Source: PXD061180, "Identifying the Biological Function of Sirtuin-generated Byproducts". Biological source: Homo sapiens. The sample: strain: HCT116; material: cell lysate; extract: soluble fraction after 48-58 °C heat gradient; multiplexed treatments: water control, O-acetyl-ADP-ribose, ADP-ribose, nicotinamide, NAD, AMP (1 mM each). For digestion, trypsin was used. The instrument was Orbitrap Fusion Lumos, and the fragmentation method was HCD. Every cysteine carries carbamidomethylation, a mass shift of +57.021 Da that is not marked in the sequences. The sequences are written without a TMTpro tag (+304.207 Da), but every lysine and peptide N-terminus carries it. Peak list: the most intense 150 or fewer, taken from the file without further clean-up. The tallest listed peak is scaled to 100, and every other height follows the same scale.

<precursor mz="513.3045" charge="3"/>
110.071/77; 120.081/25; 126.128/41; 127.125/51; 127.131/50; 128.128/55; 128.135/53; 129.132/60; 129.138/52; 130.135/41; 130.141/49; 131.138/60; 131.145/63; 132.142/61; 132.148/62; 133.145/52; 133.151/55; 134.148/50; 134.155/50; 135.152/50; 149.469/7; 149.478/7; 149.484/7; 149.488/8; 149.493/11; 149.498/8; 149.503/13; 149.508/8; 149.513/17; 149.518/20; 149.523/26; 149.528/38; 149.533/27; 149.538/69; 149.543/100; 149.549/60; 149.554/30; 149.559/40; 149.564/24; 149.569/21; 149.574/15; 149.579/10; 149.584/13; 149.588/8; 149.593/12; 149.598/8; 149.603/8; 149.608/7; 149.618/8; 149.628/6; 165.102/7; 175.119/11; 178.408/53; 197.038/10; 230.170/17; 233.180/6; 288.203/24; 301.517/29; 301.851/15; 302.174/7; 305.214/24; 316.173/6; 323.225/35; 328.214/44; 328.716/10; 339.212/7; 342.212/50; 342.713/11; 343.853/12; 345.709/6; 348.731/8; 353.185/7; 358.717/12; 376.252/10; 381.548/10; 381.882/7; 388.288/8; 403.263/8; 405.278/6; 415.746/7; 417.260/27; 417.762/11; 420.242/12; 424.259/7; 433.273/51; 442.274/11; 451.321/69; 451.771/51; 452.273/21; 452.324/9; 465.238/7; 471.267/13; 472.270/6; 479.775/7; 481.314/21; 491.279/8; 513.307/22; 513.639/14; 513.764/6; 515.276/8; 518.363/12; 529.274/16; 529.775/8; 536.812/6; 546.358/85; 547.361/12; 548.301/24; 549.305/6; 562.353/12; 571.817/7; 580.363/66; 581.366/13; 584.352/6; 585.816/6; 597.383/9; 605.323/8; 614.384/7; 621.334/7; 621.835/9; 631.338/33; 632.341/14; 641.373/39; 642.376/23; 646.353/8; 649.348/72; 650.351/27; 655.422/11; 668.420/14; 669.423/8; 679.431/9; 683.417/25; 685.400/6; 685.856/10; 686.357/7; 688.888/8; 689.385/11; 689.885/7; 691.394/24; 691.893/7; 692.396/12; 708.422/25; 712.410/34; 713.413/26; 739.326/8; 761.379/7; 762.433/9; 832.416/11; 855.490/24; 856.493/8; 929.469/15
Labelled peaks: 546.358 [b2], 110.071 [Imm-H], 451.321 [y1], 580.363 [y2], 131.145 [reporter], 132.148 [reporter], 132.142 [reporter], 129.132 [reporter], 131.138 [reporter], 133.151 [reporter], 128.128 [reporter], 128.135 [reporter], 129.138 [reporter], 133.145 [reporter], 127.125 [reporter], 433.273 [b1], 127.131 [reporter], 134.148 [reporter], 134.155 [reporter], 135.152 [reporter], 342.212 [b3++], 130.141 [reporter], 130.135 [reporter], 126.128 [reporter], 120.081 [Imm-F], 683.417 [b3], 708.422 [y3], 691.394 [y3-NH3], 855.490 [y4], 305.214 [cleaved tag], 513.307 [prec+++], 513.639 [prec+++ isotope], 471.267 [b5-NH3++], 581.366 [y2 isotope], 692.396 [y3-NH3 isotope], 518.363 [a2], 547.361 [b2 isotope], 562.353 [y2-H2O], 655.422 [a3], 342.713 [b3++ isotope], 452.324 [y1 isotope], 856.493 [y4 isotope], 415.746 [b4++], 479.775 [b5++], 405.278 [a1], 345.709 [y3-H2O++]
Putative peptide: QLHFQEK (prob. 0.99)
Formula: C58[13C]14H114N14[15N]4O18; Error: +0.5 ppm; Share of listed intensity explained: 49%; Organism: Homo sapiens; Neutral mass: 1536.892 Da